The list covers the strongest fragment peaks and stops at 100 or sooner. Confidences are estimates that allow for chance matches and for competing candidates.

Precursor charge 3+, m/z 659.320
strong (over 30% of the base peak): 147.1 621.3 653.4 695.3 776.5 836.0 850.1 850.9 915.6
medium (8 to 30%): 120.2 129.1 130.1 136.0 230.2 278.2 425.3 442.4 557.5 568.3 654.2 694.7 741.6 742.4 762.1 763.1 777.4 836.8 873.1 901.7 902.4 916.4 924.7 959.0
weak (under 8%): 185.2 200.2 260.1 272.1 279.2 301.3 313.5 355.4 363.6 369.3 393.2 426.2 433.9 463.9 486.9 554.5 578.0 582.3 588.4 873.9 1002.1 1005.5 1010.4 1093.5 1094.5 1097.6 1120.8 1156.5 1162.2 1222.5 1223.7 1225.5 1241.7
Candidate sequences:
1) RRANQQETEQFYFMK	99%
Mods: none; Explained intensity: 57%; Bonds covered: 8 of 14; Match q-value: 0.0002; Observed mass: 1974.938 Da
Peak assignments: 120.2 is imm(F), 129.1 is a1 or y1-H2O, 136.0 is imm(Y), 147.1 is y1, 260.1 is y2-H2O, 278.2 is y2, 425.3 is y3, 426.2 is y3 isotope, 442.4 is b7++, 557.5 is b9++, 588.4 is y4, 621.3 is b10++, 653.4 is precursor-H2O+++, 695.3 is b11++, 776.5 is b12++, 850.1 is b13++, 901.7 is y14-H2O++, 915.6 is b14++, 1093.5 is y8, 1094.5 is y8 isotope, 1222.5 is y9, 1241.7 is b10

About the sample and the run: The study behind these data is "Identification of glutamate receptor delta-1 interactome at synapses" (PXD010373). Derived from Mus musculus. The sample: strain: Swiss; material: brain synaptic membrane fraction; time: postnatal day 15; extract: immunoprecipitation, on-bead tryptic digest. Proteolysis was carried out with trypsin. For these measurements the instrument was Orbitrap Fusion Lumos and fragmentation was done by HCD. Low-resolution MS/MS; allow 0.5 m/z on fragment masses.